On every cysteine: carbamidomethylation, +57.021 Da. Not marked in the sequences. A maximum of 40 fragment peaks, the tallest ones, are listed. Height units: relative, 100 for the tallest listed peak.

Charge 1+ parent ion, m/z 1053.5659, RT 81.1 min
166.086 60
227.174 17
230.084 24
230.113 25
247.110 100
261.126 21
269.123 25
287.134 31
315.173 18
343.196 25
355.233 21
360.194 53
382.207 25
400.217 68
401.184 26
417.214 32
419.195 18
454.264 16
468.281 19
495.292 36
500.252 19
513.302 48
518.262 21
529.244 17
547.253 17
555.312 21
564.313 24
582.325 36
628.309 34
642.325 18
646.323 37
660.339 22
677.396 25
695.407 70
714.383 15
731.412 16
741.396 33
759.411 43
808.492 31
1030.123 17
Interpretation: VM[Oxidation]LGTQLLY, probability 0.99
Molecular formula: C48H80N10O14S; Mass error: +1.0 ppm; Intensity explained: 60%; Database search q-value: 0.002; Measured neutral mass: 1052.559 Da
Peak assignments:
mz,ion
247.110,b2
269.123,int(GTQ-H2O)
287.134,int(GTQ)
343.196,int(TQL)
355.233,int(QLL)
360.194,b3
400.217,int(LGTQ)
417.214,b4
419.195,int(M[Oxidation]LGT)
454.264,b5-CH4SO
500.252,b5-H2O
518.262,b5
582.325,b6-CH4SO
628.309,b6-H2O
646.323,b6
695.407,b7-CH4SO
731.412,a7
741.396,b7-H2O
759.411,b7
808.492,b8-CH4SO

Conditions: The sample derives from Homo sapiens. Recorded for this sample: strain: Jurkat; material: cells; health: T-cell acute lymphoblastic leukemia; treatment: lysis with sodium deoxycholate; dose: 0.25% (w/v); extract: HLA class I immunoprecipitation (W6/32); fraction: pooled odd fractions. Undigested sample; no protease applied. Spectrometer: Orbitrap Fusion Lumos.